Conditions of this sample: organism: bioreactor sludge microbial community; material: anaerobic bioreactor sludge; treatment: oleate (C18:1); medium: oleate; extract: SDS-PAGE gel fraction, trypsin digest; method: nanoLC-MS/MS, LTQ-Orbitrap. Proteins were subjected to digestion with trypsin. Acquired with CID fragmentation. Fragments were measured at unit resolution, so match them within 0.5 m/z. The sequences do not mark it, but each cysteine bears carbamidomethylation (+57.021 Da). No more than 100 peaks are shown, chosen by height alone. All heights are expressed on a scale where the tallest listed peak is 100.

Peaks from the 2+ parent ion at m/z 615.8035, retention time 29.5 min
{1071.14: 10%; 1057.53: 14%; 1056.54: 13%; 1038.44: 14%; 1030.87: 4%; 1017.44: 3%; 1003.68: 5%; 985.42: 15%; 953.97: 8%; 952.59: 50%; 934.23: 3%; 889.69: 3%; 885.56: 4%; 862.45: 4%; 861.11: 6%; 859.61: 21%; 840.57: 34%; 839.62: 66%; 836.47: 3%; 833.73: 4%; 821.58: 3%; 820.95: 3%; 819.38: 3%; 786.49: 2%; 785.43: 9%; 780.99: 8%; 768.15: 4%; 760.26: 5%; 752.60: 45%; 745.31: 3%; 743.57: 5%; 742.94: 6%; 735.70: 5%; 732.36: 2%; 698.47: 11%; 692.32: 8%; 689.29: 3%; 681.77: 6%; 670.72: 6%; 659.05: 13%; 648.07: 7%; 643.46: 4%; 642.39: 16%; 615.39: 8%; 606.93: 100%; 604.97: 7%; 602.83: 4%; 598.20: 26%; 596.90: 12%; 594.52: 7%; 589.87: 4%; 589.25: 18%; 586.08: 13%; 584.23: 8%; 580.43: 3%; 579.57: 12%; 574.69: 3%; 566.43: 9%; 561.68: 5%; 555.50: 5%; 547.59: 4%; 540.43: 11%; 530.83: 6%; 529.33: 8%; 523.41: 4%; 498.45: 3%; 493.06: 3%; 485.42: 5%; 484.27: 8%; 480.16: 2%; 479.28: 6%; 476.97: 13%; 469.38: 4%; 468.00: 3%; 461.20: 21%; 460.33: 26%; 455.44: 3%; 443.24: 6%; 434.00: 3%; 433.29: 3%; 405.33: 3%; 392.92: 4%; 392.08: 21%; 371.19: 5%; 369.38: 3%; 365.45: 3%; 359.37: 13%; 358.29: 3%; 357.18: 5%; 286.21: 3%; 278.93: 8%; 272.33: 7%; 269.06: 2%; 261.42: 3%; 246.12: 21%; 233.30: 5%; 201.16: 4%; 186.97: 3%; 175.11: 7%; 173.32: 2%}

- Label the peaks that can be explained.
  prec-H2O(2+)	606.93
y7	839.62
y8	952.59
y6	752.60
y7 13C	840.57
y4	460.33
y2	246.12
b3	392.08
y5	589.25
b5	642.39
b8	985.42
b9-H2O	1038.44
y3	359.37
y8(2+)	476.97
b9	1056.54
y1	175.11
b4	479.28
b5 13C	643.46
b3 13C	392.92
b4 13C	480.16

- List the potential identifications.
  {"YDLSYETLAR": "very strong"}

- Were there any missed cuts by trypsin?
  None.

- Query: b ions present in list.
  b3, b4, b5, b8 and b9.

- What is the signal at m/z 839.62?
  m/z 839.62 represents y7, namely the last 7 residues (SYETLAR), charge 1+.

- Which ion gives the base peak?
  Peak m/z 606.93 -> prec-H2O(2+): the whole peptide after loss of water.